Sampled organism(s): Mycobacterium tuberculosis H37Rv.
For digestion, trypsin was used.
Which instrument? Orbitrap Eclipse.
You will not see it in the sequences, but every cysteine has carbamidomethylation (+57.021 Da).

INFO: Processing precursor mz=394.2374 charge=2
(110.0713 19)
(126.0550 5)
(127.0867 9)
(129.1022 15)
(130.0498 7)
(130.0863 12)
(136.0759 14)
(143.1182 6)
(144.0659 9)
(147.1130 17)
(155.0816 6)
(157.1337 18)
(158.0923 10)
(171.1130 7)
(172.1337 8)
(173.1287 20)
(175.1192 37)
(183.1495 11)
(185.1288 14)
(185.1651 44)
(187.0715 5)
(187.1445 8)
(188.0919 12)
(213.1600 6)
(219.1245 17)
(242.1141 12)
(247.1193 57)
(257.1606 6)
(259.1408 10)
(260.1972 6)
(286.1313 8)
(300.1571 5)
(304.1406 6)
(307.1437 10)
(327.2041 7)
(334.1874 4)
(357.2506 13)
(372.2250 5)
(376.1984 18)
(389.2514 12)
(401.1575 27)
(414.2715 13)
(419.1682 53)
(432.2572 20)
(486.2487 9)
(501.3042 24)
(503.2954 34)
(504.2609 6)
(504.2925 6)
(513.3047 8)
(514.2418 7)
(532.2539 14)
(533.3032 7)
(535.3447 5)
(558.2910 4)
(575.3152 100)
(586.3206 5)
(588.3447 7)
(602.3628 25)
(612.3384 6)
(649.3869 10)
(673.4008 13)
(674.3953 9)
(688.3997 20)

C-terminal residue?
Arginine, symbol R.

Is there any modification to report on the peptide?
None.

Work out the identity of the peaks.
175.1192 y1 +R | 389.2514 y3 +LT | 575.3152 y5 +GE | 688.3997 y6 +I | 213.1600 b2 +VI | 158.0923 y1-NH3 | 259.1408 y2-NH3 | 372.2250 y3-NH3 | 558.2910 y5-NH3 | 185.1651 a2 | 300.1571 internal IGE

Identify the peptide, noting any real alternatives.
#1 VIGELTR, probability 0.85

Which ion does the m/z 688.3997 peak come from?
The signal at m/z 688.3997 corresponds to y6, namely the last 6 residues (IGELTR), charge 1+.

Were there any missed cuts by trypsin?
Missed cleavages: none.

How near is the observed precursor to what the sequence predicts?
By calculation the m/z is 394.2373, which means an error of +0.4 ppm.

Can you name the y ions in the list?
y1, y3, y5 and y6.